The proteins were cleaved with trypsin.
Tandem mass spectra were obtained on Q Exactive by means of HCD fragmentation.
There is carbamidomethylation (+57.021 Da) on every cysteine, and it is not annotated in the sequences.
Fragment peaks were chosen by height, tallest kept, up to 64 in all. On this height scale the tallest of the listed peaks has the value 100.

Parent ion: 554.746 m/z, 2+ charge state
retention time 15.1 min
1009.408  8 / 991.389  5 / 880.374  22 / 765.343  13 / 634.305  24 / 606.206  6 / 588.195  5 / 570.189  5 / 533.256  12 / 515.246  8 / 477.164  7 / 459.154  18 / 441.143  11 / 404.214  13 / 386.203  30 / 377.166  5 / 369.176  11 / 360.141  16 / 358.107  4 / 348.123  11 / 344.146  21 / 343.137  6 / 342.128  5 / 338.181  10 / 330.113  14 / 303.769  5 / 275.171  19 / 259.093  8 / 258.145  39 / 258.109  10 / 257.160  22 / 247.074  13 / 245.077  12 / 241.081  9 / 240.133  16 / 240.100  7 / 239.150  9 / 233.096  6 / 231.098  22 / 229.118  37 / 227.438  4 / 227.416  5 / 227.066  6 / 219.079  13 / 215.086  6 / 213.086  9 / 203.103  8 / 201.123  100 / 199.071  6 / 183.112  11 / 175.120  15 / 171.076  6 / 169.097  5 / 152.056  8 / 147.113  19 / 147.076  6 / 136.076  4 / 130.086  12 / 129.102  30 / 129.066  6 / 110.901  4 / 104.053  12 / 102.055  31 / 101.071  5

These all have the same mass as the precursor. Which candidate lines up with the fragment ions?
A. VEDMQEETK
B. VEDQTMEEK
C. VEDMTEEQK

C fits best. The b and y ions that match come to 7 for A, 6 for B and 10 for C.

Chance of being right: 99%
What each peak is:
101.071 immonium Q
102.055 immonium E
104.053 immonium M
129.102 y1-18
130.086 y1-17
147.113 y1
201.123 a2
203.103 int TE-28
213.086 int TE-18
215.086 int MT-18
219.079 int DM-28
227.066 int ED-18
229.118 b2
231.098 int TE
233.096 int MT
240.100 int EQ-18
241.081 int EE-18
245.077 int ED
247.074 int DM
257.160 y2-18
258.109 int EQ
258.145 y2-17
259.093 int EE
275.171 y2
330.113 int DMT-18
342.128 int TEE-18
344.146 b3
348.123 int DMT
360.141 int TEE
386.203 y3-18
404.214 y3
477.164 int EDMT
515.246 y4-18
533.256 y4
634.305 y5
765.343 y6
880.374 y7
991.389 y8-18
1009.408 y8